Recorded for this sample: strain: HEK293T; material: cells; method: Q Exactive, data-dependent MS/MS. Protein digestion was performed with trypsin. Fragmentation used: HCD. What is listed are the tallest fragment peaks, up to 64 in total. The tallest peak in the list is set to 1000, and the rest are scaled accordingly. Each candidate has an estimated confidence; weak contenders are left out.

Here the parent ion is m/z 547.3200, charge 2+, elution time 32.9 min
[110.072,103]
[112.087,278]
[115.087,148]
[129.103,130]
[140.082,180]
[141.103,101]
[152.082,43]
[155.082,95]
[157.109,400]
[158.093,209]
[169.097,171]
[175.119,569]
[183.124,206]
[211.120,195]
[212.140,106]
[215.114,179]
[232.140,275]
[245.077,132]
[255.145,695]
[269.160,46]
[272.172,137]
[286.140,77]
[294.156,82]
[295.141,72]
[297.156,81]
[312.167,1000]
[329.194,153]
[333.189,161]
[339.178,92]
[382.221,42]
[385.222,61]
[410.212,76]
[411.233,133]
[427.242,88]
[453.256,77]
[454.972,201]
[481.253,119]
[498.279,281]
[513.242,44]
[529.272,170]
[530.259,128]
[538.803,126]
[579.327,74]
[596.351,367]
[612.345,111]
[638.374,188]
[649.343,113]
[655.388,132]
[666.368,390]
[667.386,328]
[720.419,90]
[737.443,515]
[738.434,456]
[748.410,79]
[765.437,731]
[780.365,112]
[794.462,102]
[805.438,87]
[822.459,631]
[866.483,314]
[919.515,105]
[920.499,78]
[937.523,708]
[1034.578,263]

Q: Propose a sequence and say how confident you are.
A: RAQAAPAVGPR, 0.90

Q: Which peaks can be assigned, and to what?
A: 175.119 (y1+) | 272.172 (y2+) | 329.194 (y3+) | 596.351 (y6+) | 667.386 (y7+) | 866.483 (y9+) | 937.523 (y10+) | 427.242 (b4+) | 498.279 (b5+) | 666.368 (b7+) | 765.437 (b8+) | 822.459 (b9+) | 919.515 (b10+) | 157.109 (y1-H2O+) | 158.093 (y1-NH3+) | 255.145 (y2-NH3+) | 312.167 (y3-NH3+) | 411.233 (y4-NH3+) | 579.327 (y6-NH3+) | 920.499 (y10-NH3+) | 211.120 (b2-NH3+) | 339.178 (b3-NH3+) | 410.212 (b4-NH3+) | 481.253 (b5-NH3+) | 649.343 (b7-NH3+) | 748.410 (b8-NH3+) | 805.438 (b9-NH3+) | 638.374 (a7+) | 737.443 (a8+) | 794.462 (a9+) | 538.803 (parent-NH3++) | 141.103 (internal AP-CO) | 155.082 (internal GP) | 169.097 (internal AP) | 112.087 (imm(R-NH3))